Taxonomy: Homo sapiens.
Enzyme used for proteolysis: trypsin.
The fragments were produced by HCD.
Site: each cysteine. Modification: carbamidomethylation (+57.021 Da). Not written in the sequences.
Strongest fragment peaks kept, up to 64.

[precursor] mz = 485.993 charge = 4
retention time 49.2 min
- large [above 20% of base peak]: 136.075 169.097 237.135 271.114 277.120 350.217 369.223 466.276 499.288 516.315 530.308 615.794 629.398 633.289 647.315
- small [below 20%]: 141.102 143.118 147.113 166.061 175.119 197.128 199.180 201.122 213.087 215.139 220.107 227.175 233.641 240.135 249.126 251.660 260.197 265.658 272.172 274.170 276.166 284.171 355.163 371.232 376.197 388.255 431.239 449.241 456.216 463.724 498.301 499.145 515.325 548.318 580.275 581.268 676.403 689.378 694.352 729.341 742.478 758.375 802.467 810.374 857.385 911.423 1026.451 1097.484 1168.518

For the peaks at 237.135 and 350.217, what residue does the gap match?
Observed 113.082, residue mass 113.084, matched to leucine or isoleucine (L/I).

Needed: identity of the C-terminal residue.
The residue is lysine (K).

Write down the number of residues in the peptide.
17 amino acid residues.

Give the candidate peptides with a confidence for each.
#1 VHLPTQPAADTYSEFHK [99%]

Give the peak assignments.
{"136.075": "Y immonium", "147.113": "y1+", "237.135": "b2+", "240.135": "int. PAA", "265.658": "b5-H2O++", "284.171": "y2+", "350.217": "b3+", "355.163": "int. PAAD", "431.239": "y3+", "456.216": "y7++", "530.308": "b5-H2O+", "548.318": "b5+", "633.289": "y11++", "647.315": "y5+", "810.374": "y6+", "911.423": "y7+", "1026.451": "y8+", "1097.484": "y9+", "1168.518": "y10+"}

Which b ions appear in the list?
b2, b3 and b5.